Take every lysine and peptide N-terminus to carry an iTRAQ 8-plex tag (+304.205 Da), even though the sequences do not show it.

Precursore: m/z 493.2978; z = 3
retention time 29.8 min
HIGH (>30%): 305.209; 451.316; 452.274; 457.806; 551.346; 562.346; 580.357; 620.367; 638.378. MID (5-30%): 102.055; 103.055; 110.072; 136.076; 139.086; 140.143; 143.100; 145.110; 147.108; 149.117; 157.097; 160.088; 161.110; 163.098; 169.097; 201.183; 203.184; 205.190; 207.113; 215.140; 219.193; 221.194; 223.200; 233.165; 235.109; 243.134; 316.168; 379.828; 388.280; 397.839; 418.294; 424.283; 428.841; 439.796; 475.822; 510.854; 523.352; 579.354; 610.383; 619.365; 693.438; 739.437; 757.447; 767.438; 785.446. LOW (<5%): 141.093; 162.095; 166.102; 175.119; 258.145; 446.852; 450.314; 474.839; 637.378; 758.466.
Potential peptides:
1) FVSFIEK [very strong]
PTMs: only the fixed ones
Chemical formula: C57[13C]14H112N14[15N]2O17
Error: -5.8 ppm
Matched intensity: 61%
Bonds covered: 6 of 6
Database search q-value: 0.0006
Stretches of unproven order: none
Labelled peaks:
- 451.316: y1
- 580.357: y2
- 693.438: y3
- 452.274: b1
- 551.346: b2
- 638.378: b3
- 785.446: b4
- 562.346: y2-H2O
- 620.367: b3-H2O
- 767.438: b4-H2O
- 424.283: a1
- 523.352: a2
- 610.383: a3
- 757.447: a4
- 739.437: precursor++
- 215.140: int. IE-CO
- 243.134: int. IE
- 102.055: imm E
- 305.209: tag ion

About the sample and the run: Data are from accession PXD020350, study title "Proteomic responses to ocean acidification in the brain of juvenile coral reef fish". The sample was obtained from Acanthochromis polyacanthus. Conditions of this sample: material: whole brain; time: juvenile, 5 weeks old; extract: protein, tryptic peptides, SCX fractionated; mixed channels: control and elevated CO2 (short-term, long-term, inter-generational) for sensitive and tolerant parental phenotypes. Protease: trypsin. Measurements were performed with Q Exactive HF as the instrument.